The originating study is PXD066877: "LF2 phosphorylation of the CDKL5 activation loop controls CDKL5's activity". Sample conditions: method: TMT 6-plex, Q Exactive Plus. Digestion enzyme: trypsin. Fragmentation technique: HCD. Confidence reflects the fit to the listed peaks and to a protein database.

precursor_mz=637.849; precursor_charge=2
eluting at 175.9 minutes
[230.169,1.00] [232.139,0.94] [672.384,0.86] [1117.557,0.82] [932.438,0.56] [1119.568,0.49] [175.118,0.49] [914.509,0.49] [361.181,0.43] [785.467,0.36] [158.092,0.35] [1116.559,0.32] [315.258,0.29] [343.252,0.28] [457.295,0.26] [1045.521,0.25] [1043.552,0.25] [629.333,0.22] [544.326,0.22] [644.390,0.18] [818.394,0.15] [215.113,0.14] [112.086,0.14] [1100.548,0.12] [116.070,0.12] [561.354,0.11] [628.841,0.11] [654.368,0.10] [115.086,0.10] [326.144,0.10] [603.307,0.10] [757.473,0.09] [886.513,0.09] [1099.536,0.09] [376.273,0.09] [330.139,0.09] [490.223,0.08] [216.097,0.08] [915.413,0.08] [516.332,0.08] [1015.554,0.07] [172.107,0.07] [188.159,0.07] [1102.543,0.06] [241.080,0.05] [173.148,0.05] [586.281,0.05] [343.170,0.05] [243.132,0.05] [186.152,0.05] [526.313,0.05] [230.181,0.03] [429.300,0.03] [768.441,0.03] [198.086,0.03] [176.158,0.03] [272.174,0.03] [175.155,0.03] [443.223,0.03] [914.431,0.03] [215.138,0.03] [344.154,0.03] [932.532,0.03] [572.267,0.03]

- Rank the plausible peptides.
  (tmt)-LNSQIEEGR (very high)

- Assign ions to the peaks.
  {"tag ion": 230.169, "y2": 232.139, "b4": 672.384, "y8": 932.438, "y1": 175.118, "b6": 914.509, "y3": 361.181, "b5": 785.467, "y1-NH3": 158.092, "a1": 315.258, "b1": 343.252, "b2": 457.295, "b7": 1043.552, "prec-NH3++": 629.333, "b3": 544.326, "a4": 644.390, "y7": 818.394, "y2-NH3": 215.113, "imm(R-NH3)": 112.086, "prec-H2O++": 628.841, "b4-H2O": 654.368, "y5": 603.307, "a5": 757.473, "a6": 886.513, "NSQ internal": 330.139, "y4": 490.223, "SQ internal": 216.097, "y8-NH3": 915.413, "a3": 516.332, "a7": 1015.554, "y5-NH3": 586.281, "y3-H2O": 343.170, "IE internal": 243.132, "b3-H2O": 526.313, "a2": 429.300, "b5-NH3": 768.441, "SQ-H2O internal": 198.086, "NSQI internal": 443.223, "y8-H2O": 914.431, "IE-CO internal": 215.138, "y3-NH3": 344.154}

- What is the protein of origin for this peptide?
  Flagellar-associated protein 172 (FAP172, A0A0A1GYE8), residues 627 to 635; it is shared, with other genes numbering 1.

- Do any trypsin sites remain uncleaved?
  No.

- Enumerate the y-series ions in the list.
  y1, y2, y3, y4, y5, y7 and y8.

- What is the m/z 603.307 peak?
  That peak, m/z 603.307, is y5: the last 5 residues (IEEGR), charge 1+.